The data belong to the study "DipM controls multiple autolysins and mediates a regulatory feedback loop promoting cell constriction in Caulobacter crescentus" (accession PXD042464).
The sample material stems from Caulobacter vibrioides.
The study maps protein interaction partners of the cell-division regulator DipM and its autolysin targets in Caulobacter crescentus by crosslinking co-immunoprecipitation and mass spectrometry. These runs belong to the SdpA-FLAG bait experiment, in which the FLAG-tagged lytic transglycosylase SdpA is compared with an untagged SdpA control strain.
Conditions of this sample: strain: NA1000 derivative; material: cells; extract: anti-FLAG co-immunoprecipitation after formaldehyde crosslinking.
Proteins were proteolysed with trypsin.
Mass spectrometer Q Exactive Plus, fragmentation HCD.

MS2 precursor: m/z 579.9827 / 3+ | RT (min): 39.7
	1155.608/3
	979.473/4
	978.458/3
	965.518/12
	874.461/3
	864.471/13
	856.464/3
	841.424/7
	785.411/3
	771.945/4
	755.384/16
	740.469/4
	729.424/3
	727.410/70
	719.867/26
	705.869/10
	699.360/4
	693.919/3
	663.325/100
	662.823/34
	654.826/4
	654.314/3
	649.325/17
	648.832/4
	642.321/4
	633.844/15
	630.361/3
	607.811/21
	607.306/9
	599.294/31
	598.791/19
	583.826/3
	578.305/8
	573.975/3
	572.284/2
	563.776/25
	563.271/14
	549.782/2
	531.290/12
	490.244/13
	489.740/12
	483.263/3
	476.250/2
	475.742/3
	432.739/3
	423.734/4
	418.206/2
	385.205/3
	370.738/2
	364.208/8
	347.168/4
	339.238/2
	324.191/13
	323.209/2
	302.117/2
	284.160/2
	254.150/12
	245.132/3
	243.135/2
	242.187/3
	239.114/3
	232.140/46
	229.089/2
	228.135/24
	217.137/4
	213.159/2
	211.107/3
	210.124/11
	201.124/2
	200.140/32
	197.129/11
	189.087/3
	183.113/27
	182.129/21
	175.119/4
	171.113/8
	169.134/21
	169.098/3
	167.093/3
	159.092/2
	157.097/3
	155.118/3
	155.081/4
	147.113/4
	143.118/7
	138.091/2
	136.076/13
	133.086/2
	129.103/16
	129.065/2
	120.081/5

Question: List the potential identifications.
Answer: QVLMTSITHPVIADGR
Posterior probability: 0.99

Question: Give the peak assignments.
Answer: y1 at 175.119 | a2 at 200.140 | b2-H2O at 210.124 | b2-NH3 at 211.107 | b2 at 228.135 | y2 at 232.140 | b3-H2O at 323.209 | b3-NH3 at 324.191 | y3 at 347.168 | y7^2 at 364.208 | y4 at 418.206 | y8-H2O^2 at 423.734 | y8^2 at 432.739 | y9^2 at 483.263 | y5 at 531.290 | p-H2O^3 at 573.975 | y6 at 630.361 | y12^2 at 633.844 | y13^2 at 699.360 | y7 at 727.410 | b8-H2O at 856.464 | y8 at 864.471 | y9 at 965.518